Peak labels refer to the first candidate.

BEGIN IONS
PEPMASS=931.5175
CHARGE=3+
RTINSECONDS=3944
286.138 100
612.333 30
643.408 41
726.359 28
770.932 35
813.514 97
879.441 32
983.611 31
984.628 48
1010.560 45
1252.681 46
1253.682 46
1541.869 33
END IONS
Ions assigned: b3 at 286.138, y7 at 643.408, y17^2 at 770.932, y9 at 813.514, b9-H2O at 879.441, y11 at 983.611, b10 at 1010.560, b12 at 1252.681, b12 M+1 at 1253.682
Candidate peptides:
* DGILKPGDTIIEPTSGNTGIGLALAAAVK (60%)
Precursor neutral mass: 2791.531 Da

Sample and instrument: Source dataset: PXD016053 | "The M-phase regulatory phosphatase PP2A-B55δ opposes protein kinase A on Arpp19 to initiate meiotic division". Sample organism: Xenopus laevis. Protein digestion was performed with trypsin. The data come from Q Exactive Plus.